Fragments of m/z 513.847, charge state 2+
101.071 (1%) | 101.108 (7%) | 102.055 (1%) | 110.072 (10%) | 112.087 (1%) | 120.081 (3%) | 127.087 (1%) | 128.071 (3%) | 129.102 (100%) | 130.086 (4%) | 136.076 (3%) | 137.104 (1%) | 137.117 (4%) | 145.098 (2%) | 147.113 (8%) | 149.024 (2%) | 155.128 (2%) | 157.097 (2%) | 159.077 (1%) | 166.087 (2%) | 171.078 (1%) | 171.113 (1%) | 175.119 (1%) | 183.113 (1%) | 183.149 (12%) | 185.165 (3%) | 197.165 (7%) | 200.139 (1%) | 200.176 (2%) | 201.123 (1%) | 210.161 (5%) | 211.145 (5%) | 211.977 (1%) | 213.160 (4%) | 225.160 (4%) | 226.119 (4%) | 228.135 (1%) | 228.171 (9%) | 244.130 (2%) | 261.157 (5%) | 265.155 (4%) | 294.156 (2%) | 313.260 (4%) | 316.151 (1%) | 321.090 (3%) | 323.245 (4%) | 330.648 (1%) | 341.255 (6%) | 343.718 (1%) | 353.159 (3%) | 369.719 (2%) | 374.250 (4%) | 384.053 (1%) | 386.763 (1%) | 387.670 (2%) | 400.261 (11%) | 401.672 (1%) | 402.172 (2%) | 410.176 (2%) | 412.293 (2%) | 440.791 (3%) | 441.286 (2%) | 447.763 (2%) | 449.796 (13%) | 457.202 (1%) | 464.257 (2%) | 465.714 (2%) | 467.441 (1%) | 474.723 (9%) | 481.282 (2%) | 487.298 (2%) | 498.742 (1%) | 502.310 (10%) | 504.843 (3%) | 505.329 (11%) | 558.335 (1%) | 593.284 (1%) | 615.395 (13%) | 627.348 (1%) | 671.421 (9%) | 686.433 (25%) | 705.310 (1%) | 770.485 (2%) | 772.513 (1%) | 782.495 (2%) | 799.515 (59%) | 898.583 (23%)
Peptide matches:
1. KVLALQARK, low
2. KVLAIQARK, low
Fragment ions for the leading candidate: y_1-H2O (129.10), y_7 (799.52), y_6 (686.43), y_8 (898.58), y_8²⁺ (449.80), y_5 (615.40), y_7²⁺ (400.26), prec-NH3²⁺ (505.33), y_4 (502.31), b_2 (228.17), y_1 (147.11), a_1 (101.11), b_3 (341.26), b_2-NH3 (211.15), b_2-H2O (210.16), b_3-H2O (323.25), y_3 (374.25), a_3 (313.26), y_1-NH3 (130.09), internal-VL (213.16), prec-H2O²⁺ (504.84), internal-VL-CO (185.17), b_8²⁺ (440.79), y_8-NH3²⁺ (441.29), y_7-NH3 (782.50), a_2 (200.18), b_4 (412.29), y_6²⁺ (343.72), imm(R-NH3) (112.09), imm(Q) (101.07)

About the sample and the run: Sample from Homo sapiens. These are HCD spectra.